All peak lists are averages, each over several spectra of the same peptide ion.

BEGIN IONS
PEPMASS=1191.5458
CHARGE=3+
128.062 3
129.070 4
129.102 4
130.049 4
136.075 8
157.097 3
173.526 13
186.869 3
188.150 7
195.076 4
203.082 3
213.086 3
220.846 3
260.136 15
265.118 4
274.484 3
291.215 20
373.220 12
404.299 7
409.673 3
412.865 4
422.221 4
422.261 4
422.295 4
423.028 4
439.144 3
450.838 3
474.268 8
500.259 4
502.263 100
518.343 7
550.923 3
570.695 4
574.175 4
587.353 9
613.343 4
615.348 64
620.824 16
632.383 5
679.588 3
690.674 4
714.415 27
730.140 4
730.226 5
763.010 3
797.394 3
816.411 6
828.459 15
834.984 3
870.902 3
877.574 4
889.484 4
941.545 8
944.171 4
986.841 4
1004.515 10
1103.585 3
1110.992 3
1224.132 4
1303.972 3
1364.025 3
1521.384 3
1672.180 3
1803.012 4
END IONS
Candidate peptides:
1) [+144.1021]-DIEIVNLGEEET[+79.9663]DMEDLYHVDEQNNLK[+144.1021] | 70%
2) [+144.1021]-DIEIVNLGEEETDMEDLY[+79.9663]HVDEQNNLK[+144.1021] | 30%
Too few site-determining ions to place the modification firmly.
Peak labels (top candidate): 136.075 = immonium Y | 260.136 = b1 | 291.215 = y1 | 373.220 = b2 | 404.299 = y2 | 474.268 = a3 | 502.263 = b3 | 518.343 = y3 | 587.353 = a4 | 615.348 = b4 | 620.824 = y9^2+ | 632.383 = y4 | 714.415 = b5 | 816.411 = y12^2+ | 828.459 = b6 | 889.484 = y6 | 941.545 = b7 | 1004.515 = y7 | 1103.585 = y8

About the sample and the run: Sample: Plasmodium falciparum. Fragmented using HCD.